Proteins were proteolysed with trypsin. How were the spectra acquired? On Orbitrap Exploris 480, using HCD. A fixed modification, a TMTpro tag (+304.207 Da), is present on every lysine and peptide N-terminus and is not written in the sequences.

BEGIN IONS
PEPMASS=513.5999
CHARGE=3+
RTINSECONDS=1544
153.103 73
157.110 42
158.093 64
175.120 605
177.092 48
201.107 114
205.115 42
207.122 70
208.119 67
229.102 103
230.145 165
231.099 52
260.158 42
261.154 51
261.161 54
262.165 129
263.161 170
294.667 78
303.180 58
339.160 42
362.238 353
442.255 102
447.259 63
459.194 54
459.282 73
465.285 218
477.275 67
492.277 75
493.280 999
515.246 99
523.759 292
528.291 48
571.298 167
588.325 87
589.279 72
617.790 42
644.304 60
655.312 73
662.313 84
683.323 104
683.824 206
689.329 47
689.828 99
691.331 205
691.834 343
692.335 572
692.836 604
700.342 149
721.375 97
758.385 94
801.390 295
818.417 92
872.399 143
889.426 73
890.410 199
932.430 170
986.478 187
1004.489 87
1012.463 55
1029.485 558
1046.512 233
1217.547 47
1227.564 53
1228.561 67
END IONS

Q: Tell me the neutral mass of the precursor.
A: 1537.778 Da [(m/z − 1.00728) × 3].

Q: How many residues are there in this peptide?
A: A total of 10 residues.

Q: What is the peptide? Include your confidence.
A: GMPMTEEQRR (prob. 99%)

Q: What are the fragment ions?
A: 175.120 is y1, 459.282 is y3, 230.145 is y3(2+), 588.325 is y4, 294.667 is y4(2+), 818.417 is y6, 1046.512 is y8, 523.759 is y8(2+), 589.279 is y9(2+), 362.238 is b1, 493.280 is b2, 721.375 is b4, 157.110 is y1-H2O, 158.093 is y1-NH3, 442.255 is y3-NH3, 571.298 is y4-NH3, 700.342 is y5-NH3, 801.390 is y6-NH3, 932.430 is y7-NH3, 1029.485 is y8-NH3, 515.246 is y8-NH3(2+), 465.285 is a2, 201.107 is internal-MP-CO, 229.102 is internal-MP, 231.099 is internal-TE, 459.194 is internal-PMTE

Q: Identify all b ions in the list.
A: b1, b2 and b4.

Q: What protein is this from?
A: Neurobeachin (Nbea, Q9EPN1), residues 1299 to 1308.

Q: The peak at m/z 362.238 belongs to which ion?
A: The ion at m/z 362.238 is b1, corresponding to the first residue (G), charge 1+.